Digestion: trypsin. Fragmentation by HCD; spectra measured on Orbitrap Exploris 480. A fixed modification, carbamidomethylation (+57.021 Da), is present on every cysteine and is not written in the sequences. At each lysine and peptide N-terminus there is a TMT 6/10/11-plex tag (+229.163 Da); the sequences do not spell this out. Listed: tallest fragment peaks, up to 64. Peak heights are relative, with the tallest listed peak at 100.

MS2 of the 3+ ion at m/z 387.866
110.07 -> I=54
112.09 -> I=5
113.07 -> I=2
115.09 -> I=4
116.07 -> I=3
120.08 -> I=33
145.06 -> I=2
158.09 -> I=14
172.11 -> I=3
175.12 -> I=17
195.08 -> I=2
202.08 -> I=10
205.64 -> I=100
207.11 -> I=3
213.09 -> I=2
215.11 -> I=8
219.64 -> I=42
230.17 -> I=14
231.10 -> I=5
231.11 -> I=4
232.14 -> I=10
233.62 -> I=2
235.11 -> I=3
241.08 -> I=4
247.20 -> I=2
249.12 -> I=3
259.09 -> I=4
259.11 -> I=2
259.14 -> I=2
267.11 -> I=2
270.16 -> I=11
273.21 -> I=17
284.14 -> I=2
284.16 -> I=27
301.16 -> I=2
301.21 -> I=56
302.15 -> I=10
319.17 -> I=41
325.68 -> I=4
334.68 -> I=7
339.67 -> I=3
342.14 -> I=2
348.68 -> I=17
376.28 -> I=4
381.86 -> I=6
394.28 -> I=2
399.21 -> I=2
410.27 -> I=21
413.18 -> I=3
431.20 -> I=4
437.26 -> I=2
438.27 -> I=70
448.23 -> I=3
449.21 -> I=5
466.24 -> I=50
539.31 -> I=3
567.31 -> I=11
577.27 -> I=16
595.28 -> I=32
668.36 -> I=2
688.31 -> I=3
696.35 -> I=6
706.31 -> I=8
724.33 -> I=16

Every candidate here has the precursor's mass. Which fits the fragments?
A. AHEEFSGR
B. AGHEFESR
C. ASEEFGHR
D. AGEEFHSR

The answer is AHEEFSGR, option A. Totals of matched b and y ions: 15 for A, 3 for B, 3 for C and 4 for D.

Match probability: 0.99
Annotation:
imm H: 110.07
imm R-NH3: 112.09
imm F: 120.08
internal SG: 145.06
y1-NH3: 158.09
y1: 175.12
internal FS-CO: 207.11
y2-NH3: 215.11
b2++: 219.64
whole tag: 230.17
internal EE-CO: 231.10
y2: 232.14
y4++: 233.62
internal FS: 235.11
internal EE-H2O: 241.08
internal EE: 259.09
internal HE: 267.11
a1: 273.21
b3++: 284.16
y3-H2O: 301.16
b1: 301.21
y3-NH3: 302.15
y3: 319.17
b4-H2O++: 339.67
b4++: 348.68
parent-H2O+++: 381.86
a2: 410.27
y7++: 431.20
b2: 438.27
y4-H2O: 448.23
y4-NH3: 449.21
y4: 466.24
a3: 539.31
b3: 567.31
y5-H2O: 577.27
y5: 595.28
a4: 668.36
b4: 696.35
y6-H2O: 706.31
y6: 724.33